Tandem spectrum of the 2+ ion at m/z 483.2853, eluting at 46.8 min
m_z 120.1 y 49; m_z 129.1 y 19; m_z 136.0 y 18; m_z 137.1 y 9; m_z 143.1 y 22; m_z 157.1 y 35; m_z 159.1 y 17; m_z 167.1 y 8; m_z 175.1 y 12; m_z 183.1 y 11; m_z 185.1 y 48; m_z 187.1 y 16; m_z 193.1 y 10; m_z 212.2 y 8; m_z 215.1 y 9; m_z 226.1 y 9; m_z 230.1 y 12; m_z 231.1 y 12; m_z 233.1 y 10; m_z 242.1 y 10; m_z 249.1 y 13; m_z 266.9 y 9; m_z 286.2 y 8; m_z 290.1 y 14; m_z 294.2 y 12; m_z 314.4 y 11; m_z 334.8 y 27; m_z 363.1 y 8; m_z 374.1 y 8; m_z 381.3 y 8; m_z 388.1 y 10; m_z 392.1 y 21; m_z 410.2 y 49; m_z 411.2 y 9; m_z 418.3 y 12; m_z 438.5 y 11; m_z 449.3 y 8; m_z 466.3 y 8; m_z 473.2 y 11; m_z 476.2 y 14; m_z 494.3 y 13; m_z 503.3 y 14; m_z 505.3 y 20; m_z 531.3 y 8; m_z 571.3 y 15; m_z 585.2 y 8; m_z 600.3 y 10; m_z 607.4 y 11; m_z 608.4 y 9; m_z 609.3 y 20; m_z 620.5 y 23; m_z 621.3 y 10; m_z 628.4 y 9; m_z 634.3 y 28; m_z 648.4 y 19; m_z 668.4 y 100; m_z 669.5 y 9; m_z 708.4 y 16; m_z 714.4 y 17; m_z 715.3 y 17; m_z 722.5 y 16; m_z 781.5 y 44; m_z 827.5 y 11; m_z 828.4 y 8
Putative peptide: ALIPSLEGR(+10)
How sure: probable
Mods: a heavy SILAC label on R9
Molecular formula: C36[13C]6H74N8[15N]4O13
Bonds covered: 4 of 8
Peak assignments: {"a2": 157.1, "y1 or b2": 185.1, "y2": 242.1, "y5++": 286.2, "y6++": 334.8, "y4-H2O": 466.3, "y5": 571.3, "y6": 668.4, "y6 13C": 669.5, "y7": 781.5}

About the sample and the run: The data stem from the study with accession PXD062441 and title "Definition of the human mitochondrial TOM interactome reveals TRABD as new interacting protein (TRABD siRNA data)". This one is from Homo sapiens. Conditions of this sample: strain: HEK293 Flp-In T-REx; material: whole cell lysate; medium: SILAC DMEM high glucose with 10% dialyzed FBS; time: 72 h after siRNA transfection; silac mix: TRABD siRNA versus non-targeting siRNA. Digested with trypsin. Instrument = Orbitrap Ascend; fragmentation = HCD. Fragment masses are of low resolution, good to about 0.5 m/z.